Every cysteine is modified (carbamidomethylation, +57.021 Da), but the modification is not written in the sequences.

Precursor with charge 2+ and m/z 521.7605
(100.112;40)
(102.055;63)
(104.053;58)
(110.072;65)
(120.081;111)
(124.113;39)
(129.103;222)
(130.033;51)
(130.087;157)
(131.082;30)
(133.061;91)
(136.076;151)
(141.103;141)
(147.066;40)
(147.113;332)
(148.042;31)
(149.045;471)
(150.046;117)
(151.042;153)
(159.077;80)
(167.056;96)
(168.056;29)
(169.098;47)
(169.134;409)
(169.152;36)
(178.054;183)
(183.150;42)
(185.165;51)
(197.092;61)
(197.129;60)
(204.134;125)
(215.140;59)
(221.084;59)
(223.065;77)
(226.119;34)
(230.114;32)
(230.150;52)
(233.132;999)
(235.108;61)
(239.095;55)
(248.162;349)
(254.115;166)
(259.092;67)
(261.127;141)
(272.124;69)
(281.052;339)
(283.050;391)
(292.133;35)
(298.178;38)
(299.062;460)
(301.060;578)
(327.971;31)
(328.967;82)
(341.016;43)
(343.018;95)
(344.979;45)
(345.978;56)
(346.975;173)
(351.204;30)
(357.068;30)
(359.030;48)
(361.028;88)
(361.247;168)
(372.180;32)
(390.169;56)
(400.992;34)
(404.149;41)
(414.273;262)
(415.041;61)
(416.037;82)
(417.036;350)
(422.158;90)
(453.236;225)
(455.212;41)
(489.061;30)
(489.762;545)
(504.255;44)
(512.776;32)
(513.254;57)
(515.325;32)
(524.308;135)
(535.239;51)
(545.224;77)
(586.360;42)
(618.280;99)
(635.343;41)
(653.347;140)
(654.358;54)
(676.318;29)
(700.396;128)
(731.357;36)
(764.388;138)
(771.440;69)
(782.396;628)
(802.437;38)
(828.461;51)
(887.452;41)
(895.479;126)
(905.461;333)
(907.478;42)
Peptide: M[Oxidation]IEEYLTK
Confidence: 99%
Calculated mass: 1041.5052 Da; Error: +1.1 ppm; Intensity explained: 39%; Backbone bonds with an ion: 7 of 7; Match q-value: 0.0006; Observed mass: 1041.506 Da; Order not fixed by the main ion series: none
Peak annotations: {"102.055": "immonium E", "104.053": "immonium M", "129.103": "y1-H2O", "130.087": "y1-NH3", "136.076": "immonium Y", "147.113": "y1", "197.129": "b2-CH4SO", "230.150": "y2-H2O", "233.132": "a2", "248.162": "y2", "261.127": "b2", "361.247": "y3", "372.180": "internal-IEE", "390.169": "b3", "404.149": "internal-EEY-H2O", "422.158": "internal-EEY", "455.212": "b4-CH4SO", "489.762": "prec-CH4SO^2", "524.308": "y4", "535.239": "internal-IEEY", "618.280": "b5-CH4SO", "635.343": "y5-H2O", "653.347": "y5", "731.357": "b6-CH4SO", "764.388": "y6-H2O", "782.396": "y6", "895.479": "y7"}

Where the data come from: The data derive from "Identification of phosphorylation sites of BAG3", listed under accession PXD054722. Sampled organism(s): Homo sapiens. Sample details: strain: HEK293; material: cells; genotype: BAG3-FLAG + CaMKIIβ(D-S)-Myc overexpression; extract: anti-FLAG immunoprecipitate, BAG3 gel band, trypsin digest. Protein digestion was performed with trypsin. Note that the data were acquired on Q Exactive with HCD fragmentation.